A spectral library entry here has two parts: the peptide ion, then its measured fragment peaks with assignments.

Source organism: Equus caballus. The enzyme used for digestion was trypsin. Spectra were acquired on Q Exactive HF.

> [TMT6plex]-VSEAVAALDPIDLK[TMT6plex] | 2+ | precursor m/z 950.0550
110.072	4	?
120.081	5	?
136.076	5	?
173.150	5	?
175.119	5	?
176.160	7	?
183.149	4	?
186.153	4	?
188.160	7	?
214.118	4	?
230.170	100	cleaved tag
248.180	13	?
301.243	20	a1
326.171	11	int. LDP
329.238	26	b1
358.228	5	?
376.275	49	y1
416.270	12	b2
475.344	6	?
489.359	65	y2
517.318	10	a3
545.313	37	b3
588.355	7	a4
604.386	17	y3
616.350	49	b4
622.412	5	?
667.858	4	?
678.873	5	?
687.423	8	a5
702.875	5	?
710.872	6	?
715.418	36	b5
786.455	33	b6
814.523	68	y5
857.492	23	b7
929.549	7	y6
970.576	7	b8
1085.603	28	b9
1113.671	5	y8
1184.709	5	y9
Chance of being right: 99%

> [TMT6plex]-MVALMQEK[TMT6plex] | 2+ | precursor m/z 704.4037
171.112	2	int. VA
173.150	5	?
175.156	3	?
176.160	5	?
186.153	7	?
188.159	9	?
229.166	6	?
230.170	100	cleaved tag
260.106	3	int. MQ
284.196	3	int. VAL
302.153	2	?
302.618	3	?
333.215	28	a1
360.207	3	?
361.210	60	b1
376.275	28	y1
432.284	13	a2
459.275	2	?
460.278	41	b2
503.320	5	a3
505.318	14	y2
530.312	3	?
531.316	58	b3
616.350	7	y3-NH3
616.404	7	a4
633.376	15	y3
644.399	38	b4
764.417	20	y4
775.440	13	b5
792.466	4	?
877.501	12	y5
903.497	7	b6
948.538	14	y6
1032.543	4	b7
1047.607	8	y7
1050.550	2	?
1178.642	3	?
1249.683	8	?
1250.682	9	?
1253.692	5	?
Chance of being right: 99%

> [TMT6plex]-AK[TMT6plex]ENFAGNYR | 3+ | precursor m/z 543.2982
110.071	39	?
112.087	16	imm. R-NH3
120.081	22	imm. F
136.076	51	imm. Y
158.092	25	y1-NH3
175.119	72	y1
188.159	15	?
206.092	10	?
212.169	48	?
230.170	100	cleaved tag
248.180	93	?
273.212	14	a1
301.207	12	b1
312.195	9	?
315.739	9	?
321.155	15	y2-NH3
338.182	9	y2
376.275	12	?
380.260	12	?
394.257	18	b3(2+)
451.278	47	b4(2+)
509.247	19	y4
510.816	36	?
511.259	16	?
524.813	24	b5(2+)
546.333	11	?
560.331	26	b6(2+)
580.282	20	y5
588.842	23	b7(2+)
645.863	22	b8(2+)
664.350	10	y9(2+)
699.869	10	?
735.387	30	?
735.889	60	?
736.389	67	?
841.393	16	y7
1311.640	14	?
1313.648	24	?
1317.657	13	?
1319.660	17	?
Chance of being right: 99%

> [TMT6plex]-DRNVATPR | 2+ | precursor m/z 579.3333
110.072	6	?
112.087	8	imm. R-NH3
115.087	7	?
140.082	8	?
158.092	7	y1-NH3
175.119	28	y1
176.160	6	?
212.139	19	?
230.170	8	cleaved tag
248.180	12	?
255.145	30	y2-NH3
272.171	16	y2
345.196	18	b1
407.237	26	y7(2+)
429.753	7	?
434.746	7	b6-H2O(2+)
443.751	12	b6(2+)
459.276	8	?
501.280	9	?
527.304	8	?
540.311	6	?
548.314	6	?
548.806	25	?
549.315	27	?
557.319	24	?
561.815	16	?
570.327	33	precursor-H2O(2+)
570.820	100	precursor-NH3(2+)
598.314	9	b3-NH3
657.368	11	y6
683.211	5	?
697.382	10	b4-NH3
768.419	11	b5-NH3
868.482	6	b6-H2O
869.467	7	b6-NH3
886.494	7	b6
940.502	5	?
982.508	8	?
985.515	6	?
1001.561	9	?
Chance of being right: 99%